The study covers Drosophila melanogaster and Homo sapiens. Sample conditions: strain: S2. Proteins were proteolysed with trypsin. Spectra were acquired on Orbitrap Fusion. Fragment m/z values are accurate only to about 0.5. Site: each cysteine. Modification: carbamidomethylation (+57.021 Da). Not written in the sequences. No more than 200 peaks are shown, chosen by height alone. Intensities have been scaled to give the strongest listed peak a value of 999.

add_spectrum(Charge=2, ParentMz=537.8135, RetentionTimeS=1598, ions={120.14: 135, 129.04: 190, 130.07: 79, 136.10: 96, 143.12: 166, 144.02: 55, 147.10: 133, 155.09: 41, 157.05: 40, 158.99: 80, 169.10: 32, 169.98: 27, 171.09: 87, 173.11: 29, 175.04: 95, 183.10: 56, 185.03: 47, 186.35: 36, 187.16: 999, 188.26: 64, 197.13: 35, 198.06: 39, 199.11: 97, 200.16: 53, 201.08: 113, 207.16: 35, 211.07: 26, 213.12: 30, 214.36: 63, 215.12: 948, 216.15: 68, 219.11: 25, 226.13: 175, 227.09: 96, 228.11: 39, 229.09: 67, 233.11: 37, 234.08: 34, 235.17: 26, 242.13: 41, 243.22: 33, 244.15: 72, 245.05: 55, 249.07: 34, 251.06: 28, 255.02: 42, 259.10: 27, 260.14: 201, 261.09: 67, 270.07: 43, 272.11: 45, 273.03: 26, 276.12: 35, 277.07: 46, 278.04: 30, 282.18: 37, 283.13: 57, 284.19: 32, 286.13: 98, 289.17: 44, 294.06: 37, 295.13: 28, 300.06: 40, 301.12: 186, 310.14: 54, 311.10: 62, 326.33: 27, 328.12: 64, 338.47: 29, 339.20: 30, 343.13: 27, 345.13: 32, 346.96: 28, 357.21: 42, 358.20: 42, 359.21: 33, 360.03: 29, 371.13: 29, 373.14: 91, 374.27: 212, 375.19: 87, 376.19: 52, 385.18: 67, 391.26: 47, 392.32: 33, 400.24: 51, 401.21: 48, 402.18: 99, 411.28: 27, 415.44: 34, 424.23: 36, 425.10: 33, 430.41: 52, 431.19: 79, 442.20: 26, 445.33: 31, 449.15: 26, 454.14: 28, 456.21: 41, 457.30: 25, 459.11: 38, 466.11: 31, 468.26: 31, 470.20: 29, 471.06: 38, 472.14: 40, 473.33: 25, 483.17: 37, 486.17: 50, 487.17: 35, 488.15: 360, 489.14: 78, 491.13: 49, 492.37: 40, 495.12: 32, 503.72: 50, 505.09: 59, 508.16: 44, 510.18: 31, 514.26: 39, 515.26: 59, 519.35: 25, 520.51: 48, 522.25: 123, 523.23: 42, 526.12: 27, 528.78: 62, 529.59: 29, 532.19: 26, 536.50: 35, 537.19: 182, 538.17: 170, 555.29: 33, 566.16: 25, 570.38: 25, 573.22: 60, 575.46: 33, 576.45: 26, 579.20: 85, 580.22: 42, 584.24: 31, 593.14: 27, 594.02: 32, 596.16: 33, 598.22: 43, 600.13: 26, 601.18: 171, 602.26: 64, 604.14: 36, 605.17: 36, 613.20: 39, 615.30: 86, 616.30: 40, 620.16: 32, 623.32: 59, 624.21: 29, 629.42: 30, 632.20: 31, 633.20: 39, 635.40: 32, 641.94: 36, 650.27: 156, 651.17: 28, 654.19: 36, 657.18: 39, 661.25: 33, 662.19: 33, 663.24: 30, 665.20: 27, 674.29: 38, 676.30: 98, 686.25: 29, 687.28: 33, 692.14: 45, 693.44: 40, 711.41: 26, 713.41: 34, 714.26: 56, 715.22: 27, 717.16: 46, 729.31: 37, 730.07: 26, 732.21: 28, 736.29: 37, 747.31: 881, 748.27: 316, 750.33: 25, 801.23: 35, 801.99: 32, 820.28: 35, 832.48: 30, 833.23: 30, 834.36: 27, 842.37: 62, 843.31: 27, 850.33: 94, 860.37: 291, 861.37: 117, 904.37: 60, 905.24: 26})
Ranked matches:
#1 TLLPQFDIK: 99%
Mods: none; Elemental formula: C51H83N11O14; Precursor mass error: +0.3 ppm; Backbone bonds with an ion: 7 of 8; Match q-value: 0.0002
Ions assigned: imm F = 120.14; y1-H2O = 129.04; y1 = 147.10; a2 = 187.16; b2-H2O = 197.13; b2 = 215.12; y2 = 260.14; b3-H2O = 310.14; y6++ = 374.27; y3 = 375.19; y4 = 522.25; y4 M+1 = 523.23; y5 = 650.27; y5 M+1 = 651.17; y6 = 747.31; y6 M+1 = 748.27; y7 = 860.37; y7 M+1 = 861.37